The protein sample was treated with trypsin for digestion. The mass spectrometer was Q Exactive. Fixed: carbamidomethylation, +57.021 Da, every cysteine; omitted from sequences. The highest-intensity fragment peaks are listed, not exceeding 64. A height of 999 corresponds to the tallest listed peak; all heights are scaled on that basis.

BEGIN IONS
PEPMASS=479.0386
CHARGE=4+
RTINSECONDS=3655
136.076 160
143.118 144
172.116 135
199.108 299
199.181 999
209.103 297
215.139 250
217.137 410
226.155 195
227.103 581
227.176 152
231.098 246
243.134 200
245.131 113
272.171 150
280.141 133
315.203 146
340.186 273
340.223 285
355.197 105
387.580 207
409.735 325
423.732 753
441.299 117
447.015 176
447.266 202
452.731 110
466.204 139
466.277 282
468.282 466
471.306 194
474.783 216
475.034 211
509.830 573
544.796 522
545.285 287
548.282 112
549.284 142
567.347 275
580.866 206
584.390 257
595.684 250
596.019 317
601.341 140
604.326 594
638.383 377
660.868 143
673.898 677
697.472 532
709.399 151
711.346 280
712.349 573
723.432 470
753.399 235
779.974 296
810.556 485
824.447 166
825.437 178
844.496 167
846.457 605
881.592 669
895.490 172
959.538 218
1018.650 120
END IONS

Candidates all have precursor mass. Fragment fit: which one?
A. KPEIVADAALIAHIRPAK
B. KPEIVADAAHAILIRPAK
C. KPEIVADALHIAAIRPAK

The answer is B.

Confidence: 0.99
Peak identities:
y3 315.203
y4 471.306
y5 584.390
y6 697.472
y7 810.556
y8 881.592
y8++ 441.299
y9 1018.650
y9++ 509.830
y9+++ 340.223
y11++ 580.866
y11+++ 387.580
y13++ 673.898
y14++ 723.432
y15++ 779.974
y16++ 844.496
y17+++ 595.684
y17++++ 447.015
b2 226.155
b3 355.197
b4 468.282
b5 567.347
b6 638.383
b8 824.447
b9 895.490
parent-NH3++++ 474.783
internal PE-CO 199.108
internal IL-CO 199.181
internal AH 209.103
internal EI-CO 215.139
internal PE 227.103
internal IL 227.176
internal EI 243.134
internal AAH 280.141
internal PEI 340.186
y17++++ iso1 447.266
parent-NH3++++ iso1 475.034
y17+++ iso1 596.019